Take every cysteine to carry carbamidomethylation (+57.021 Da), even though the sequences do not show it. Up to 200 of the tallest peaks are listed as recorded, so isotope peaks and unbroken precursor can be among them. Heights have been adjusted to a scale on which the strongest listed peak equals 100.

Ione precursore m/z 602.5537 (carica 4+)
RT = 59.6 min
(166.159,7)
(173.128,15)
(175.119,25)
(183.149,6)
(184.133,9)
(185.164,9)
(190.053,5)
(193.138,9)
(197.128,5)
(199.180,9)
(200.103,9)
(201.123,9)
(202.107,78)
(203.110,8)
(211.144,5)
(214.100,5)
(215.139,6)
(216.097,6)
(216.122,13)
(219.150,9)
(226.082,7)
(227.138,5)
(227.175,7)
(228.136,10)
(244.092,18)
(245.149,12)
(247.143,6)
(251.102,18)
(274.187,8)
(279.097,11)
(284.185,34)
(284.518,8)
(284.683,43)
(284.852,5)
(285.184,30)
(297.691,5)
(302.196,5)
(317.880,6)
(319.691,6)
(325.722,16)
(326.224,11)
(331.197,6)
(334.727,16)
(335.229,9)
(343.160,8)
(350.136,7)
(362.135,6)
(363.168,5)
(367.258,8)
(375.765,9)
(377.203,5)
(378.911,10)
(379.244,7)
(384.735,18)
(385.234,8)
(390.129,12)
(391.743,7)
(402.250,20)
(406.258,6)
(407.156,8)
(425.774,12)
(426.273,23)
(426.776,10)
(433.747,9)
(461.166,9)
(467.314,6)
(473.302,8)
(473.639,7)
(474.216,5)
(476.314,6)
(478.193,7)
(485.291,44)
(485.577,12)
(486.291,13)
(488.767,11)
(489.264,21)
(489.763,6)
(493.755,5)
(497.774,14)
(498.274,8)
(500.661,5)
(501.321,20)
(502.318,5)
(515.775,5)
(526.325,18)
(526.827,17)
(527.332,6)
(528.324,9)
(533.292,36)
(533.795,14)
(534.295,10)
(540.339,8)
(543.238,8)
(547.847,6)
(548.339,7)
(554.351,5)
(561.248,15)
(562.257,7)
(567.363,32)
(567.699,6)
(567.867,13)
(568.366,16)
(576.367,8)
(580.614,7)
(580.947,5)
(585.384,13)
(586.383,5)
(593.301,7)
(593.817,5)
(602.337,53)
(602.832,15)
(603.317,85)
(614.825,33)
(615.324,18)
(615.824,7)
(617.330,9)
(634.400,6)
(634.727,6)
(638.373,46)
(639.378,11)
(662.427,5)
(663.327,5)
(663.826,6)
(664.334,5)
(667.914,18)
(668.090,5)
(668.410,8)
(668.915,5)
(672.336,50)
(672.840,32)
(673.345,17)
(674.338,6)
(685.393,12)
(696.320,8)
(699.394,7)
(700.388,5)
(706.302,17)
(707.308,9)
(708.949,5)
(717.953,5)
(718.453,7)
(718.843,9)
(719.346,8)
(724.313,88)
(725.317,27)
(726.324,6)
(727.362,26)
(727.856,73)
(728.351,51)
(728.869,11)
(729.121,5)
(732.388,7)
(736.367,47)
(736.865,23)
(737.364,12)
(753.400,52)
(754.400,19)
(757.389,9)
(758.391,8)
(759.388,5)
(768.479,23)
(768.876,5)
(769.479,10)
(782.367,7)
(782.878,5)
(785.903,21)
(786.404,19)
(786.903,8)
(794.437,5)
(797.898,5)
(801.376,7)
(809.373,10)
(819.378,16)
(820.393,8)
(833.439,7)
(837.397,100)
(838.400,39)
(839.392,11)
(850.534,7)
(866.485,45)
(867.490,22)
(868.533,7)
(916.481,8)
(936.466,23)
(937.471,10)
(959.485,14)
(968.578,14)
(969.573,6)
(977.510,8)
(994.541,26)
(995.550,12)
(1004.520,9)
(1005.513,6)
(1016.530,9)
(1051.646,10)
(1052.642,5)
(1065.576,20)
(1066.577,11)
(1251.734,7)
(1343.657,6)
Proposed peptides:
- KSEESYLVQDYAQLDHVQVR 99%
Modifications: none; Molecular formula: C105H163N29O36; Calculated mass: 2406.1816 Da; Precursor mass error: +1.7 ppm; Matched intensity: 49%; Cleavages seen: 15 of 19; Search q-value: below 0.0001; Protein's organism: Mus musculus; Order not shown by the fragments: K1-E4, H16-V17
Fragment annotation: 837.397 = b(7); 724.313 = b(6); 727.856 = y(12)-NH3(2+); 753.400 = y(6); 728.351 = y(12)-NH3(2+) 13C; 672.336 = y(11)(2+); 736.367 = y(12)(2+); 638.373 = y(5); 866.485 = y(7); 838.400 = b(7) 13C; 533.292 = y(9)(2+); 614.825 = y(10)(2+); 672.840 = y(11)(2+) 13C; 725.317 = b(6) 13C; 727.362 = y(12)-H2O(2+); 994.541 = y(8); 175.119 = y(1); 736.865 = y(12)(2+) 13C; 936.466 = b(8); 867.490 = y(7) 13C; 785.903 = y(13)(2+); 489.264 = y(8)-NH3(2+); 402.250 = y(3); 1065.576 = y(9); 754.400 = y(6) 13C; 786.404 = y(13)(2+) 13C; 615.324 = y(10)(2+) 13C; 251.102 = SY internal; 244.092 = QD internal; 706.302 = b(6)-H2O; 673.345 = y(11)(2+) 13C2; 819.378 = b(7)-H2O; 561.248 = b(5); 497.774 = y(8)(2+); 533.795 = y(9)(2+) 13C; 737.364 = y(12)(2+) 13C2; 995.550 = y(8) 13C; 279.097 = DY internal; 639.378 = y(5) 13C; 1066.577 = y(9) 13C; 488.767 = y(8)-H2O(2+); 937.471 = b(8) 13C; 228.136 = VQ internal; 534.295 = y(9)(2+) 13C2; 200.103 = AQ internal; 707.308 = b(6)-H2O 13C; 433.747 = y(7)(2+); 786.903 = y(13)(2+) 13C2; 696.320 = a(6); 543.238 = b(5)-H2O; 977.510 = y(8)-NH3; 407.156 = QDY internal; 498.274 = y(8)(2+) 13C; 274.187 = y(2); 343.160 = VQD internal; 478.193 = QDYA internal; 833.439 = y(14)-H2O(2+); 350.136 = DYA internal; 615.824 = y(10)(2+) 13C2; 726.324 = b(6) 13C2; 663.826 = y(11)-NH3(2+); 319.691 = y(5)(2+); 1343.657 = y(11); 216.097 = QD-CO internal; 489.763 = y(8)-NH3(2+) 13C; 363.168 = YAQ internal; 663.327 = y(11)-H2O(2+); 474.216 = b(4); 377.203 = y(6)(2+)

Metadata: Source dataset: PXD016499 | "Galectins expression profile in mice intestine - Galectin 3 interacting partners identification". Sample: Mus musculus. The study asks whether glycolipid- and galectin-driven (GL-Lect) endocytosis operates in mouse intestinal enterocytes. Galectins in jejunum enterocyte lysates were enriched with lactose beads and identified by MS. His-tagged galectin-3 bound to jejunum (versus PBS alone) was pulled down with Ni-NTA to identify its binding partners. Sample details: strain: C57BL/6; material: jejunum enterocytes. Cleavage enzyme: trypsin. Fragmentation = HCD.